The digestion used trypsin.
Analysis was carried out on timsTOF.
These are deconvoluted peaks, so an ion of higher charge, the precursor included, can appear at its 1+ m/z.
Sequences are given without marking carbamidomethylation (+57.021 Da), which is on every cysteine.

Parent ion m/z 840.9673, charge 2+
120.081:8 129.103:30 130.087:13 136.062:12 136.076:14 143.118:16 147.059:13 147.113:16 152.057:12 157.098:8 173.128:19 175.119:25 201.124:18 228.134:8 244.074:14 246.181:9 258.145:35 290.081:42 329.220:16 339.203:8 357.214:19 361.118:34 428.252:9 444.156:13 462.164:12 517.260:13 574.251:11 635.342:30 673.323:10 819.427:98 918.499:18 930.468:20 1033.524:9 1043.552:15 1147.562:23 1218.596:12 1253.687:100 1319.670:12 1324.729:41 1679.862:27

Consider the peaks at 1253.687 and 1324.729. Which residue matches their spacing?
Difference 71.042, in line with alanine (A) (residue mass 71.037).

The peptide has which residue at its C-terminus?
K = lysine.

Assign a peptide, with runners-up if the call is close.
SLGVAPLLGNNKPDASK (almost certain)

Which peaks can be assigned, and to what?
ion	m/z
y1-H2O	129.103
y1-NH3	130.087
y1	147.113
a2	173.128
b2	201.124
int GVA	228.134
b3	258.145
a4	329.220
b4-H2O	339.203
b4	357.214
b5	428.252
y5	517.260
y9	930.468
y10	1043.552
y12	1253.687
y13	1324.729

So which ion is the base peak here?
The identity of the m/z 1253.687 peak is y12: the last 12 residues (PLLGNNKPDASK), charge 1+.

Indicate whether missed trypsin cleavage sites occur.
Count: 0.

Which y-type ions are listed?
y1, y5, y9, y10, y12 and y13.